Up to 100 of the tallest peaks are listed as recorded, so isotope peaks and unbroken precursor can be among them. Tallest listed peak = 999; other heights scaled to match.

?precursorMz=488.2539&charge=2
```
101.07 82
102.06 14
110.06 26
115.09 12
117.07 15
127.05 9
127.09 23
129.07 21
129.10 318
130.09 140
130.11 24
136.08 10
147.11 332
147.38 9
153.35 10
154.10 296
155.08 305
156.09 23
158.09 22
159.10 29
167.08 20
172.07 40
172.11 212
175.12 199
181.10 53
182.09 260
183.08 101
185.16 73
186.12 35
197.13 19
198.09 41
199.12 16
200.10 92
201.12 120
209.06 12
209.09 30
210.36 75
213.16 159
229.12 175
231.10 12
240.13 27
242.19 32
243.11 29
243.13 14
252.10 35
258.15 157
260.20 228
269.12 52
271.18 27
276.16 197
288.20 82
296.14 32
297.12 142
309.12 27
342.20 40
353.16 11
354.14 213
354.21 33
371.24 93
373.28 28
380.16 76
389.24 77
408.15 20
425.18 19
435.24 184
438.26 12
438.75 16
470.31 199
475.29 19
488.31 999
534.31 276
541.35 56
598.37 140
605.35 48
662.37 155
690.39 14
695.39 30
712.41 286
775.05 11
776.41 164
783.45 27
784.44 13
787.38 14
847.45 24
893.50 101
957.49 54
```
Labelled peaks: 101.07 (a1); 158.09 (y1-NH3); 172.11 (a2); 175.12 (y1); 182.09 (b2-H2O); 183.08 (b2-NH3); 200.10 (b2); 243.11 (internal ANG); 271.18 (y2-NH3); 288.20 (y2); 296.14 (b3-H2O); 297.12 (b3-NH3); 353.16 (b4-H2O); 354.14 (b4-NH3); 371.24 (y3-CH4SO); 425.18 (b5-NH3); 435.24 (y3); 470.31 (y4-CH4SO); 534.31 (y4); 541.35 (y5-CH4SO); 598.37 (y6-CH4SO); 605.35 (y5); 662.37 (y6); 712.41 (y7-CH4SO); 776.41 (y7); 783.45 (y8-CH4SO); 847.45 (y8)
What it could be: {"QANGAVM(ox)IR": "99%"}
Mods: oxidation on M7
Molecular formula: C39H70N14O13S
Theoretical neutral mass: 974.4967 Da
Precursor error: -3.6 ppm
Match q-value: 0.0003
From protein: Polyribonucleotide nucleotidyltransferase (pnp, P50849)
Observed mass: 974.493 Da
Stretches of unproven order: none

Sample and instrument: The specimen is from Bacillus subtilis subsp. subtilis str. 168. The peptides result from digestion with trypsin. Measured on Q Exactive.